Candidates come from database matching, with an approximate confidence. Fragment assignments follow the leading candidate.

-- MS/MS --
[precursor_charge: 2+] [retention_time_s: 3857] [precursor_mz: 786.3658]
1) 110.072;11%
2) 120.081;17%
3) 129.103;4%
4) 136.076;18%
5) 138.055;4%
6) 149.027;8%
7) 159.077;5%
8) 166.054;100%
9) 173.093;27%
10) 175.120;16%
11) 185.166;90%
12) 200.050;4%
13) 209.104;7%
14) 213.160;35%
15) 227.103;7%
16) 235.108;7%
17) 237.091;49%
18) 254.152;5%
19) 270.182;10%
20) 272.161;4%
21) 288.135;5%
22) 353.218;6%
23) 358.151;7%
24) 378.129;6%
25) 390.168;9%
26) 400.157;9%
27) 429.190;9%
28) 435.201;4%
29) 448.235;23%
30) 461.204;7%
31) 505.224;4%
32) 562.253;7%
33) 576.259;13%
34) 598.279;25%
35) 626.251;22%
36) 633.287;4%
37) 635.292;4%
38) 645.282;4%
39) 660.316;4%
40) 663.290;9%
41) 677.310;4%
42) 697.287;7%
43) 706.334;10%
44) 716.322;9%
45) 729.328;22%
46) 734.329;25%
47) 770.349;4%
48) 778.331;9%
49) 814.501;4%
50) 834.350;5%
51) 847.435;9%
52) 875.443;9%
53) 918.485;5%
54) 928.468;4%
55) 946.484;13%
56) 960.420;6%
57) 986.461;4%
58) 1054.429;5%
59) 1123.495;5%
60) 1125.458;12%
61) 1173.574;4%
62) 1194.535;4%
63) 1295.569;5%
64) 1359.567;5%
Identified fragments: 166.054 -> y1, 237.091 -> y2, 400.157 -> y3, 626.251 -> y5, 697.287 -> y6, 834.350 -> y7, 1054.429 -> y9, 1359.567 -> y12, 213.160 -> b2, 270.182 -> b3, 875.443 -> b8, 946.484 -> b9, 173.093 -> y2-CH4SO, 562.253 -> y5-CH4SO, 633.287 -> y6-CH4SO, 770.349 -> y7-CH4SO, 1295.569 -> y12-CH4SO, 353.218 -> b4-H2O, 928.468 -> b9-H2O, 185.166 -> a2, 918.485 -> a9, 159.077 -> int(GT), 209.104 -> int(HA), 227.103 -> int(PE), 235.108 -> int(YA), 254.152 -> int(LGT-H2O), 272.161 -> int(LGT), 358.151 -> int(GYH), 390.168 -> int(PEY), 429.190 -> int(GYHA), 435.201 -> int(HAPE), 461.204 -> int(APEY), 505.224 -> int(FGYH), 110.072 -> immonium H, 120.081 -> immonium F, 136.076 -> immonium Y
Sequence: VLGTFGYHAPEYAM(+15.99) (firm)
Modified residues: oxidation on M14
Calculated mass: 1570.7126 Da
Intensity explained: 68%
Bond coverage: 9 of 13
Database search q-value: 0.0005
Measured neutral mass: 1570.717 Da
Stretches of unproven order: V1-L2, T4-F5, G6-Y7, P10-E11

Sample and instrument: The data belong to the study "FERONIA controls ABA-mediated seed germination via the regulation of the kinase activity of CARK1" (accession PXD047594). The sample was prepared from Arabidopsis thaliana. Sample details: material: immunoprecipitated protein; extract: immunoprecipitation, tryptic digest. Peptides were produced with trypsin as the protease. Spectra were recorded on Q Exactive HF using HCD fragmentation.